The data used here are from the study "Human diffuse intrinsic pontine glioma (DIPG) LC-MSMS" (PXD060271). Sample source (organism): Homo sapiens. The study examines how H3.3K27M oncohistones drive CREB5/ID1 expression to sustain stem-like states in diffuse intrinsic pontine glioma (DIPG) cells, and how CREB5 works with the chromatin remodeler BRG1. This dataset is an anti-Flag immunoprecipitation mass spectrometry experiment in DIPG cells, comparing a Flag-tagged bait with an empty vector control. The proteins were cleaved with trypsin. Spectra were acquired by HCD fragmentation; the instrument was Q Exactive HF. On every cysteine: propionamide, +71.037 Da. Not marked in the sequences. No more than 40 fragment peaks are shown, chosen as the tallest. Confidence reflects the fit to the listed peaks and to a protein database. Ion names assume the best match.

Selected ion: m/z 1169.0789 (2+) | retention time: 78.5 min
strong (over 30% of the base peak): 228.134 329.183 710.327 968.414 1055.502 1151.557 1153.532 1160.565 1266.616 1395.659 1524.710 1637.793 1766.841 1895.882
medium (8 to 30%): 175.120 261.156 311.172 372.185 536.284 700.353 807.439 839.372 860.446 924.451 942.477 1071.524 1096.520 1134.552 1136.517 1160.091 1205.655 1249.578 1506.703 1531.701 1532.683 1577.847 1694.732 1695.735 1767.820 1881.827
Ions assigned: 228.134 -> b2 | 261.156 -> y2 | 311.172 -> b3-H2O | 329.183 -> b3 | 372.185 -> y3-NH3 | 536.284 -> y4 | 700.353 -> b6 | 710.327 -> y5 | 839.372 -> y6 | 942.477 -> b8 | 968.414 -> y7 | 1055.502 -> y17^2 | 1071.524 -> b9 | 1096.520 -> y8 | 1136.517 -> y9-NH3 | 1153.532 -> y9 | 1160.565 -> parent-NH3^2 | 1249.578 -> y10-NH3 | 1266.616 -> y10 | 1395.659 -> y11 | 1506.703 -> y12-H2O | 1524.710 -> y12 | 1637.793 -> y13 | 1766.841 -> y14 | 1895.882 -> y15
Peptide candidates: {"VQTLEELEELGKEECFQNK": "90%"}
Modifications: only the fixed ones
Intensity explained: 71%
Bond coverage: 15 of 18
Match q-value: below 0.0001
Protein: U3 small nucleolar RNA-associated protein 14 homolog A (UTP14A, Q9BVJ6)
Organism: Homo sapiens
Measured neutral mass: 2336.143 Da
Order not fixed by the main ion series: V1-Q2, F16-Q17, N18-K19